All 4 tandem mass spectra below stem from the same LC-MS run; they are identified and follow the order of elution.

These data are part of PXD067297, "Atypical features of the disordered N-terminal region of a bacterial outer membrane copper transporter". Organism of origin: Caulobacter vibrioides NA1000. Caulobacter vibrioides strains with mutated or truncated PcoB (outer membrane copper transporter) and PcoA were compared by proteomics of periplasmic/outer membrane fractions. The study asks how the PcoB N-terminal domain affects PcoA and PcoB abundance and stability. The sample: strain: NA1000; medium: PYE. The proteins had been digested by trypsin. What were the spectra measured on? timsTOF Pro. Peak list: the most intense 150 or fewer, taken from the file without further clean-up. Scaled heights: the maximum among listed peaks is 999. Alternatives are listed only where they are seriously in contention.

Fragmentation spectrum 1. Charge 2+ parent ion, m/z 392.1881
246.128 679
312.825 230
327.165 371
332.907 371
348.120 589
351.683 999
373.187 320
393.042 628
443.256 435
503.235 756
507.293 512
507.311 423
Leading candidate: EM[Oxidation]AAFAK
Estimated confidence: probable
Other possibilities: n/a
What each peak is: 348.120 is b3, 507.293 is y5

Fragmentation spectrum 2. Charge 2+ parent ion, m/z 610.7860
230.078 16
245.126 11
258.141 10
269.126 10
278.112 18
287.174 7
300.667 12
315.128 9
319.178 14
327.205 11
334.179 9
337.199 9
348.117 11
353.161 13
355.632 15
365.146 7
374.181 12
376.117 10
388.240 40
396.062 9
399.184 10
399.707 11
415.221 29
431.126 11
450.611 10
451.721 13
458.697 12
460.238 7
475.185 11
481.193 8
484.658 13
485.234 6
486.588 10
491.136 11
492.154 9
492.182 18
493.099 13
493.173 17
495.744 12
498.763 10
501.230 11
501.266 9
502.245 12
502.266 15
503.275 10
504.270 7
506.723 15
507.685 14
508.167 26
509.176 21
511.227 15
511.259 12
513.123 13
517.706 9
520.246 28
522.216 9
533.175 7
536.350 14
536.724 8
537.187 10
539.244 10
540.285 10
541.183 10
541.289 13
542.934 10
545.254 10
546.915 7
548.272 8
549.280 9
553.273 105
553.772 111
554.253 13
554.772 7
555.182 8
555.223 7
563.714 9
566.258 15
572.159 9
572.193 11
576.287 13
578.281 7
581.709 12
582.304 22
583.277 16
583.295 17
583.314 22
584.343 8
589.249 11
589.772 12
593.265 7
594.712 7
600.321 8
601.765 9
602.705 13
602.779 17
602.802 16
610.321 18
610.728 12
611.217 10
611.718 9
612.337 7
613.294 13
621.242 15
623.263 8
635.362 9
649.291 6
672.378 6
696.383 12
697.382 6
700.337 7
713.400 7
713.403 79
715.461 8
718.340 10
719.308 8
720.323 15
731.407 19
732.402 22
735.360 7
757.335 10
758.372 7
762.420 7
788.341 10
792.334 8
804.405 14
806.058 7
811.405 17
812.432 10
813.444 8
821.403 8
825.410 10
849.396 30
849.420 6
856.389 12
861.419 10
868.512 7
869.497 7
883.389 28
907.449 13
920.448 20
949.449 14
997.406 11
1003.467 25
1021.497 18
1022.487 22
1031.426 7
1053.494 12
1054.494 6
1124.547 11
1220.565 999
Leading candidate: DNYDLPDGRR
Estimated confidence: probable
Other possibilities: n/a
What each peak is: 230.078 is b2, 300.667 is y5^2+, 365.146 is a3, 376.117 is b3-17, 388.240 is y3, 491.136 is b4-17, 508.167 is b4, 553.273 is y9^2+, 553.772 is y9^2+ isotope, 582.304 is y5-18, 583.295 is y5-17, 600.321 is y5, 621.242 is b5, 696.383 is y6-17, 697.382 is y6-17 isotope, 713.403 is y6, 811.405 is y7-17, 1220.565 is parent
Likely co-fragmented peptide: APGLYAESSNGR (2+, m/z 611.30): 502.266 is b5, 520.246 is y5, 649.291 is y6, 720.323 is y7, 883.389 is y8, 1053.494 is y10

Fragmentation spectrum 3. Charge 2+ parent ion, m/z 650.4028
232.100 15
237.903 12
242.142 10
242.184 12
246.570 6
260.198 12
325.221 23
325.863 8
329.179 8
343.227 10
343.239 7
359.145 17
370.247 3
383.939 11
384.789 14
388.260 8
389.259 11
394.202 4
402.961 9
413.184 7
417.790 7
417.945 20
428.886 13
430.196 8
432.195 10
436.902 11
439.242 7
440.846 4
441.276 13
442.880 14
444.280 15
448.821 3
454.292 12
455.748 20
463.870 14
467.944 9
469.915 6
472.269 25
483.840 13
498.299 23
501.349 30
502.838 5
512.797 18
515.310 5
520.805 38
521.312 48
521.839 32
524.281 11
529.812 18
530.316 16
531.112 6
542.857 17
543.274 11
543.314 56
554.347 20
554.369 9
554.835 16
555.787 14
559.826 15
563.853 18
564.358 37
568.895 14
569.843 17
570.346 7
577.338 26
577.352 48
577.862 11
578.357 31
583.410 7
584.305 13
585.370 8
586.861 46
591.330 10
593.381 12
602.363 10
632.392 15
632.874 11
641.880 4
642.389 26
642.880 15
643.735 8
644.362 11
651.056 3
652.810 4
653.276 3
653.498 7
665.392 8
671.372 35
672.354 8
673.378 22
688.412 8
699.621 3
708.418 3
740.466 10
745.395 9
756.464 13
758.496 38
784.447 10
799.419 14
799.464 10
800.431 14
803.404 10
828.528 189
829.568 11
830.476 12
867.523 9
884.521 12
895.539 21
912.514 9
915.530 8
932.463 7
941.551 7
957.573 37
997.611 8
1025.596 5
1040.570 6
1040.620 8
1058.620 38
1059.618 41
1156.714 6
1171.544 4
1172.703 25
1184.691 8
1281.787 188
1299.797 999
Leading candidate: KLTEAGAKIQIK
Estimated confidence: confident
Other possibilities: n/a
What each peak is: 242.184 is b2, 260.198 is y2, 325.221 is b3-18, 343.227 is b3, 370.247 is y3-18, 388.260 is y3, 444.280 is a4, 472.269 is b4, 501.349 is y4, 520.805 is b10^2+, 529.812 is y10^2+, 530.316 is y10^2+ isotope, 543.314 is b5, 577.352 is b11^2+, 641.880 is parent-17^2+, 671.372 is b7, 740.466 is y7-17, 799.464 is b8, 828.528 is y8, 895.539 is b9-17, 957.573 is y9, 1040.620 is b10, 1058.620 is y10, 1059.618 is y10 isotope, 1299.797 is parent

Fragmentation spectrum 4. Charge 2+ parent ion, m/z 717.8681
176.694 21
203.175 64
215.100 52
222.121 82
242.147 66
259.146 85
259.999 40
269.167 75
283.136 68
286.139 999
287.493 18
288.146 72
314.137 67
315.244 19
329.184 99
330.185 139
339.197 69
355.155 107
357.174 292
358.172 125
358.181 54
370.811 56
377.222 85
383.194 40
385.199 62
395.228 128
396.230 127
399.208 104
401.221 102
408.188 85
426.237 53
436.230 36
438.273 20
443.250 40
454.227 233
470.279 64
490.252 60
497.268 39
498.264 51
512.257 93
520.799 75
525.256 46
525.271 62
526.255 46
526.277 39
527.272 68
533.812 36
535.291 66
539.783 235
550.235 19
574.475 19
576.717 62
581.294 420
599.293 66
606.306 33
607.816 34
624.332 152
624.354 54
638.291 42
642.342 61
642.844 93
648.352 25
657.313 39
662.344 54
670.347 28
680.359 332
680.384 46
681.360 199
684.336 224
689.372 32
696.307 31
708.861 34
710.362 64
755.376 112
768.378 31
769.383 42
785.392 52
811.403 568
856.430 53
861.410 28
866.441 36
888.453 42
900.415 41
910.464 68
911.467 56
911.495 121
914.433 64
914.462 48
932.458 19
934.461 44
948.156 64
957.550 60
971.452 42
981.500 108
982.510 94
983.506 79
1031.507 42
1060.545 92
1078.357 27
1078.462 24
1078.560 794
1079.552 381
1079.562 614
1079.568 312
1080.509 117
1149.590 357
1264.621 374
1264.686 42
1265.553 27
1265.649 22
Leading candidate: AVDAPAVMVADTFK
Estimated confidence: confident
Other possibilities: n/a
What each peak is: 286.139 is b3, 330.185 is VMV internal, 357.174 is b4, 358.181 is b4 isotope, 377.222 is y3-18, 383.194 is VDAP internal, 395.228 is y3, 399.208 is PAVM internal, 401.221 is AVMV internal, 454.227 is b5, 497.268 is a6, 525.271 is b6, 526.277 is b6 isotope, 539.783 is y10^2+, 581.294 is y5, 624.332 is b7, 662.344 is y6-18, 680.359 is y6, 681.360 is y6 isotope, 708.861 is parent-18^2+, 755.376 is b8, 811.403 is y7, 910.464 is y8, 911.467 is y8 isotope, 981.500 is y9, 982.510 is y9 isotope, 983.506 is y9 2nd isotope, 1060.545 is y10-18, 1078.560 is y10, 1079.562 is y10 isotope, 1079.568 is y10 isotope, 1149.590 is y11, 1264.621 is y12